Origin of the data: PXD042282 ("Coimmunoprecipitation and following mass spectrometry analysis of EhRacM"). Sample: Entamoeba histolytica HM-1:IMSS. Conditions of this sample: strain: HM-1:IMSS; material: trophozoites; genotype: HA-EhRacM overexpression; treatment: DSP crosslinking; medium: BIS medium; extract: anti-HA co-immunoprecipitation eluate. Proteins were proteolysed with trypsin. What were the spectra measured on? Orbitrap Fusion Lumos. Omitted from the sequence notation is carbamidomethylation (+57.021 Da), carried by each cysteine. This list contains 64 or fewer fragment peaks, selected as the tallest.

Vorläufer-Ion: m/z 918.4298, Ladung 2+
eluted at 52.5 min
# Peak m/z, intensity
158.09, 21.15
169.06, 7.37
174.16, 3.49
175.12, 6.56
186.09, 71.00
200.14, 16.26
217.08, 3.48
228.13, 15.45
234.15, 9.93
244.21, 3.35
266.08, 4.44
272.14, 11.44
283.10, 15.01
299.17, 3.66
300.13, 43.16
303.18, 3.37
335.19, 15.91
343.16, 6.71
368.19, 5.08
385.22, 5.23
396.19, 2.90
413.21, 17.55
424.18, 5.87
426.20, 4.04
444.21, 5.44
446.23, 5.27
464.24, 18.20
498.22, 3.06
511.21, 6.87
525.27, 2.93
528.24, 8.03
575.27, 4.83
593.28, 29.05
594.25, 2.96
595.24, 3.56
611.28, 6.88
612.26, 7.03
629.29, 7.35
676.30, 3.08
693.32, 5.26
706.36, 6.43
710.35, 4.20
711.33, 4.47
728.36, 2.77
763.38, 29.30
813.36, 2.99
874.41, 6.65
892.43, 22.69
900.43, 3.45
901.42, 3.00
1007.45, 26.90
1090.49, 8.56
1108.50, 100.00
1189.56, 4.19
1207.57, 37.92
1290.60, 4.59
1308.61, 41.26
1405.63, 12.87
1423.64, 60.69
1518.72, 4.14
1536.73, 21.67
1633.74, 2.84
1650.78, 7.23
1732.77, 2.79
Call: NANLDTVTDEGIEETSK - secure, 99%
PTMs: none
Chemical formula: C74H122N20O34
Mass error: +1.0 ppm
Bonds covered: 14 of 16
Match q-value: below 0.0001
Protein's organism: Entamoeba histolytica
Observed mass: 1834.845 Da
Order taken from the database: N1-A2, S16-K17
Marked peaks: y2 at 234.15; y3 at 335.19; y4 at 464.24; y5 at 593.28; y6 at 706.36; y7 at 763.38; y8 at 892.43; y9 at 1007.45; y10 at 1108.50; y11 at 1207.57; y12 at 1308.61; y13 at 1423.64; y14 at 1536.73; y15 at 1650.78; b2 at 186.09; b3 at 300.13; b4 at 413.21; b5 at 528.24; b6 at 629.29; b7 at 728.36; y4-18 at 446.23; y5-18 at 575.27; y8-18 at 874.41; y10-18 at 1090.49; y11-18 at 1189.56; y12-18 at 1290.60; y13-18 at 1405.63; y14-18 at 1518.72; y15-17 at 1633.74; b2-17 at 169.06; b3-17 at 283.10; b4-17 at 396.19; b5-17 at 511.21; b6-18 at 611.28; b6-17 at 612.26; b7-18 at 710.35; b7-17 at 711.33; a2 at 158.09; a3 at 272.14; a4 at 385.22; int NL-28 at 200.14; int DT at 217.08; int NL at 228.13; int ANL at 299.17; int NLD at 343.16; int NLDT at 444.21